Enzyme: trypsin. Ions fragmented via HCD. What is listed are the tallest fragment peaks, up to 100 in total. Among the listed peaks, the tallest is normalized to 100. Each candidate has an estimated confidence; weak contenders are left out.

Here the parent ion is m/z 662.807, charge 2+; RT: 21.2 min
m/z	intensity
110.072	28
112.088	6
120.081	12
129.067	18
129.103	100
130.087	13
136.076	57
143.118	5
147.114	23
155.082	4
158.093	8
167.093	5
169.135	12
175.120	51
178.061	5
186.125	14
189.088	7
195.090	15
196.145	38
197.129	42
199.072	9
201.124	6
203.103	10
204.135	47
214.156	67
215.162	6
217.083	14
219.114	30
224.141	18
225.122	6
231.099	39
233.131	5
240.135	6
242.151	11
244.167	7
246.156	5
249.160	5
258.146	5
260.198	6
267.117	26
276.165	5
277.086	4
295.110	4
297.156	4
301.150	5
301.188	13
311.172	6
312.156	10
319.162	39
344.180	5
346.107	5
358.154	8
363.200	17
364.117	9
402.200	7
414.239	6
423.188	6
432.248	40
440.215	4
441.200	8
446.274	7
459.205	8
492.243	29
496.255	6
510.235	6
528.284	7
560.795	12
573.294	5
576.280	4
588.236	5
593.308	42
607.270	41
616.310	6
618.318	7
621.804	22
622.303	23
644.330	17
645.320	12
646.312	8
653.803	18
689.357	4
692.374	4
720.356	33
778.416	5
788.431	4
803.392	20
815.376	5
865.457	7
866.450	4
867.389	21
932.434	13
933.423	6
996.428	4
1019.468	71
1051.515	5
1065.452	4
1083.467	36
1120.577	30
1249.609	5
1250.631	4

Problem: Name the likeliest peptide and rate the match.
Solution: QISEM(+15.99)IDESTR
Reliability: firm, 99%
Runners-up: none in contention

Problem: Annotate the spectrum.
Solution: 1019.468 y9-CH4SO, 214.156 a2, 175.120 y1, 607.270 y5, 1083.467 y9, 720.356 y6, 492.243 y4, 867.389 y7, 803.392 y7-CH4SO, 653.803 prec-H2O 2+, 224.141 b2-H2O, 363.200 y3, 301.188 a3, 932.434 y8-CH4SO, 242.151 b2, 312.156 b3-NH3, 364.117 internal SEM(+15.99), 441.200 b4-NH3, 158.093 y1-NH3, 112.088 immonium R-NH3, 225.122 b2-NH3, 311.172 b3-H2O, 588.236 b5-NH3, 276.165 y2, 346.107 internal SEM(+15.99)-H2O, 996.428 y8, 1065.452 y9-H2O, 440.215 b4-H2O

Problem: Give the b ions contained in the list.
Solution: b2.